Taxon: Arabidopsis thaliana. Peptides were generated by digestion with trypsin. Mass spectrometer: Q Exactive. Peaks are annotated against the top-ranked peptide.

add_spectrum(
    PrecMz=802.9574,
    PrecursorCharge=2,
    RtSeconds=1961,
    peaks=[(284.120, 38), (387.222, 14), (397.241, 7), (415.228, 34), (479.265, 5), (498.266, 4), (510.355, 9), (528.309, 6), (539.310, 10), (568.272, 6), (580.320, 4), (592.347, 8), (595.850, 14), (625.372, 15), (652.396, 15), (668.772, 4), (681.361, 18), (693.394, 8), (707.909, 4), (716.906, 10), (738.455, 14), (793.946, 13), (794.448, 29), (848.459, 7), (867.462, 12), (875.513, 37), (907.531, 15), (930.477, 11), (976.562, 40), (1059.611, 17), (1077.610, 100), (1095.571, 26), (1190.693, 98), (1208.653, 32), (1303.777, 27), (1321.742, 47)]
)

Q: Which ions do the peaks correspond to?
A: 625.372 y5, 738.455 y6, 875.513 y7, 976.562 y8, 1077.610 y9, 539.310 y9 2+, 1190.693 y10, 595.850 y10 2+, 1303.777 y11, 652.396 y11 2+, 528.309 b5, 867.462 b8, 1095.571 b10, 1208.653 b11, 1321.742 b12, 707.909 y12-H2O 2+, 793.946 prec-H2O 2+, 794.448 prec-NH3 2+, 479.265 int HIDI

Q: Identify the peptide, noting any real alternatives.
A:
  ATEIITTHIDILHK: almost certain, 99%

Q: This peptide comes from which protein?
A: ATP-dependent zinc metalloprotease FTSH 1, chloroplastic (FTSH1, Q39102), residues 673 to 686; it is shared, with other genes numbering 1.